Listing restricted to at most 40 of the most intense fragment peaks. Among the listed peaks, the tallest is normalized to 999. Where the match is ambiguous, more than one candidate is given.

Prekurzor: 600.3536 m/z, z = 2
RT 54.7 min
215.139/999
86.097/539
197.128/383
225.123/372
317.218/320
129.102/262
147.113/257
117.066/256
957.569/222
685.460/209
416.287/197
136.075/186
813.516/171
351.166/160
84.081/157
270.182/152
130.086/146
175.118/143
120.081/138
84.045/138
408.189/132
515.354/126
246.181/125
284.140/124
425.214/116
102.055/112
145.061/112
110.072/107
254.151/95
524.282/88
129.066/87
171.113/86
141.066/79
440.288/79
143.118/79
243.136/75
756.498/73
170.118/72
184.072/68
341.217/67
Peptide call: ELGSGAGLVVAVK
Estimated confidence: 0.99
Mods: none | Molecular formula: C53H94N14O17 | Precursor mass error: +0.4 ppm | Bond coverage: 9 of 12 | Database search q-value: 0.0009 | Measured neutral mass: 1198.693 Da | Order not fixed by the main ion series: E1-L2, G3-S4, G7-L8
Explained peaks: 147.113 y1; 246.181 y2; 317.218 y3; 416.287 y4; 515.354 y5; 685.460 y7; 756.498 y8; 813.516 y9; 957.569 y11; 243.136 b2; 129.102 y1-H2O; 130.086 y1-NH3; 225.123 b2-H2O; 102.055 a1; 215.139 a2; 117.066 internal GS-CO; 129.066 internal GA; 143.118 internal LG-CO; 145.061 internal GS; 171.113 internal LG; 270.182 internal GLV; 341.217 internal AGLV; 84.045 E-H2O immonium; 84.081 K-NH3 immonium; 86.097 L/I immonium

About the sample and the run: Organism(s): Hyphomicrobium sp. MC8b. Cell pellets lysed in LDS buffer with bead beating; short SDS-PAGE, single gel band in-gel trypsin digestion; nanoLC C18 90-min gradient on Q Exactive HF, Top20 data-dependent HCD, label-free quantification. Conditions of this sample: strain: MC8b; material: cells; medium: mineral minimal medium; time: exponential phase; genome: PRJEB40967. The digest was prepared with trypsin. Spectrometer: Q Exactive HF.